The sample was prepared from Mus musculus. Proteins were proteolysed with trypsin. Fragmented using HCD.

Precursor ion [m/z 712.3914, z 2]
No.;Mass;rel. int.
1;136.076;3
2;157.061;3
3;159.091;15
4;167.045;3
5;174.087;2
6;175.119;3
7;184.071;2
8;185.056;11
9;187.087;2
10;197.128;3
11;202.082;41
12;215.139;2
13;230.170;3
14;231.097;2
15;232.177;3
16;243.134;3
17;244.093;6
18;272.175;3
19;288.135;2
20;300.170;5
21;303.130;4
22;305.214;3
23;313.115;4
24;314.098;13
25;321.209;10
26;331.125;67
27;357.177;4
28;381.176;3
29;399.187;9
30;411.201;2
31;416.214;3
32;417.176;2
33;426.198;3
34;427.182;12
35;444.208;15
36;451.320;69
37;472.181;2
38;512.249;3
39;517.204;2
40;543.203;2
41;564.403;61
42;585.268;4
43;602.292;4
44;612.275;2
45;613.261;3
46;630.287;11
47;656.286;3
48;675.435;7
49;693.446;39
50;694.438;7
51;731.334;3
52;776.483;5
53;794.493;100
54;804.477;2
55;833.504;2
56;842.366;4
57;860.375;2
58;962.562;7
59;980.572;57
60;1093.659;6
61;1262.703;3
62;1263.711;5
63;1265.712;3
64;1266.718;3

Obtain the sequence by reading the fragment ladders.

From precursor m/z 712.3914 and charge 2+, the neutral mass comes to 1422.768 Da.

y-ion series, C-terminus onward, starting at 19.018 (water plus a proton):
y1 451.320: +432.302 = K(+304.21)
y2 564.403: +113.083 = L/I
y3 693.446: +129.043 = E
y4 794.493: +101.047 = T
y5 980.572: +186.079 = W
y6 1093.659: +113.087 = L/I
What remains between the final y ion and the whole peptide (MH+)? 330.12 = a gap of unknown composition

b-ion ladder, read starting at the N-terminus, from a single proton (1.007):
b2 202.082: +201.075 = tentatively N + S, order unknown
b3 331.125: +129.043 = E
b4 444.208: +113.083 = L/I
b5 630.287: +186.079 = W
b6 731.334: +101.047 = T
b7 860.375: +129.041 = E
From the last b ion to the whole peptide (MH+ - H2O): 545.39 = tentatively K(+304.21) + L/I, order unknown

Putting the steps together: <gap 201.075>ELWTELK[+304.2071]. This is not a full sequence. Leu and Ile weigh the same, so both are written L.

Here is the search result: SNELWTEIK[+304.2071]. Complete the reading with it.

- SN: calculated 201.075, observed 201.075
Total: 1422.768 Da calculated, 1422.768 Da from the precursor.

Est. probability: 99%
Marked peaks: imm(W) = 159.09, a2+ = 174.09, b2-H2O+ = 184.07, b2-NH3+ = 185.06, b2+ = 202.08, EL-CO internal = 215.14, TE internal = 231.10, EL internal = 243.13, NE internal = 244.09, LW-CO internal = 272.18, WT internal = 288.14, LW internal = 300.17, a3+ = 303.13, whole tag = 305.21, b3-H2O+ = 313.12, b3-NH3+ = 314.10, b3+ = 331.13, NEL internal = 357.18, a4+ = 416.21, WTE internal = 417.18, b4-H2O+ = 426.20, b4-NH3+ = 427.18, b4+ = 444.21, y1+ = 451.32, y2+ = 564.40, a5+ = 602.29, b5-H2O+ = 612.28, b5-NH3+ = 613.26, b5+ = 630.29, y3-H2O+ = 675.44, y3+ = 693.45, b6+ = 731.33, y4-H2O+ = 776.48, y4+ = 794.49, b7-H2O+ = 842.37, b7+ = 860.38, y5-H2O+ = 962.56, y5+ = 980.57, y6+ = 1093.66